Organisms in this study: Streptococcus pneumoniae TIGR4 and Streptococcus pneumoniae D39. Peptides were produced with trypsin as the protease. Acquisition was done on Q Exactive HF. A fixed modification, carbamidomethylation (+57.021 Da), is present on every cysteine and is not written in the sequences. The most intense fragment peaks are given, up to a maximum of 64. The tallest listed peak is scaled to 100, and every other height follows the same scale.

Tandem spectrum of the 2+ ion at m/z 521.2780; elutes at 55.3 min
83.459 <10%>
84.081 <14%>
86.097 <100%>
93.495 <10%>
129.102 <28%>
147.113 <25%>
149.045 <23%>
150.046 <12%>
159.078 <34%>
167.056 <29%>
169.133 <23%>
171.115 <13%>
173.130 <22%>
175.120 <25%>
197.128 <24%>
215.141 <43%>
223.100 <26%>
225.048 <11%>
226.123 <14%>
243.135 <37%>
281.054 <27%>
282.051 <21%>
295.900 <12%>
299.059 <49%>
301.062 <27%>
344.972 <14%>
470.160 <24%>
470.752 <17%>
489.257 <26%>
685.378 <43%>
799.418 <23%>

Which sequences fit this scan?
IENPVWQR
Posterior probability: 98%

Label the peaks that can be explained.
ion	m/z
y1 +R	175.120
y3 +WQ	489.257
y5 +PV	685.378
y6 +N	799.418
b2 +IE	243.135
a2	215.141
immonium L/I	86.097

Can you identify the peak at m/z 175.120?
The peak at m/z 175.120 is assigned to y1, which represents the last residue (R), charge 1+.

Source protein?
Cmp-binding-factor 1 (cbf1, A0A0H2ZNW3, Streptococcus pneumoniae), residues 125 to 132.